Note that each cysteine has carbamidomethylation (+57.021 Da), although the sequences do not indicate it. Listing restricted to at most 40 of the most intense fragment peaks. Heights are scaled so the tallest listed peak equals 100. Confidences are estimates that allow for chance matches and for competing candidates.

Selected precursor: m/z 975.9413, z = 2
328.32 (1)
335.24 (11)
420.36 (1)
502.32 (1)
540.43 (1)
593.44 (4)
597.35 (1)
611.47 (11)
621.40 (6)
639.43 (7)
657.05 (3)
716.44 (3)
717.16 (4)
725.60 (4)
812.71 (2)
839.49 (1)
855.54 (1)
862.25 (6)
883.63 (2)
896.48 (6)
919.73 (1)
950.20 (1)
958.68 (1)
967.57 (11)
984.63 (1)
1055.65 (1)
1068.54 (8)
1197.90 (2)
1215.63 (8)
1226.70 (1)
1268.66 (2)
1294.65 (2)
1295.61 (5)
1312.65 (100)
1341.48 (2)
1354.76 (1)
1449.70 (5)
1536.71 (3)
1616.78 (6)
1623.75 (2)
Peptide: LDVSSHPFTAGNQFDCR
Estimated probability: 0.99
Runners-up: -
Elemental formula: C83H123N25O28S
Theoretical neutral mass: 1949.8690 Da
Bond coverage: 13 of 16
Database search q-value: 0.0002
Measured neutral mass: 1949.868 Da
Order not shown by the fragments: L1-D2, F14-D15, C16-R17
Annotated peaks:
1312.65 → y11+
611.47 → a6+
335.24 → y2+
1215.63 → y10+
1068.54 → y9+
639.43 → b6+
896.48 → y7+
862.25 → y15++
1616.78 → b15+
621.40 → b6-H2O+
1295.61 → y11-NH3+
1449.70 → y12+
725.60 → y12++
1536.71 → y13+
716.44 → y12-H2O++
657.05 → y11++
1623.75 → y14+
812.71 → y14++
1294.65 → y11-H2O+
1055.65 → b10+
839.49 → y6+
984.63 → b9+
597.35 → y4+
1226.70 → b12+
502.32 → b5+
1354.76 → b13+

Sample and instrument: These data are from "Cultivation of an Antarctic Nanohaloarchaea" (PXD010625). Recorded for this sample: run type: fraction series; organism: Candidatus Nanohaloarchaeum antarcticus with Halorubrum lacusprofundi (enrichment co-culture); material: cells (whole cell protein extract); extract: SDS-PAGE gel slice, in-gel trypsin digest; fraction: gel slice 52-95 kDa. Proteins were digested with trypsin. For these measurements the instrument was Orbitrap Fusion Lumos. MS2 resolution: low (0.5 m/z tolerance).